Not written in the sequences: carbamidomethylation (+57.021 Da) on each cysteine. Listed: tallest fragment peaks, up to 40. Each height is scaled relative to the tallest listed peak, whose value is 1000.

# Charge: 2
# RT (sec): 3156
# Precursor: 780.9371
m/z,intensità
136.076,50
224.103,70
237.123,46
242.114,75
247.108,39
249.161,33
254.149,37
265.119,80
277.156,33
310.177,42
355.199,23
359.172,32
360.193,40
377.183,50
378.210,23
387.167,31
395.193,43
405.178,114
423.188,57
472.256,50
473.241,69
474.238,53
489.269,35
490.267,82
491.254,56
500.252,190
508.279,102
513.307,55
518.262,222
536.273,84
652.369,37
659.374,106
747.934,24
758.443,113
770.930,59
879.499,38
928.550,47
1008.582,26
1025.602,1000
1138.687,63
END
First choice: GTTYLPGIVGLN[+0.9840]NIK (prob. 55%); or GTTYLPGIVGLNN[+0.9840]IK (prob. 30%)
Neutral mass: 1559.860 Da
Fragment matches (best match):
- 136.076: imm(Y)
- 237.123: int. TY-28
- 242.114: b3-18
- 247.108: int. TY-18
- 249.161: int. YL-28
- 265.119: int. TY
- 277.156: int. YL
- 395.193: a4
- 405.178: b4-18
- 423.188: b4
- 489.269: y4
- 508.279: a5
- 513.307: y10(2+)
- 518.262: b5-18
- 536.273: b5
- 659.374: y6
- 758.443: y7
- 928.550: y9
- 1008.582: y10-17
- 1025.602: y10
- 1138.687: y11

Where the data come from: The origin of the sample is Homo sapiens. The spectra were recorded with HCD fragmentation.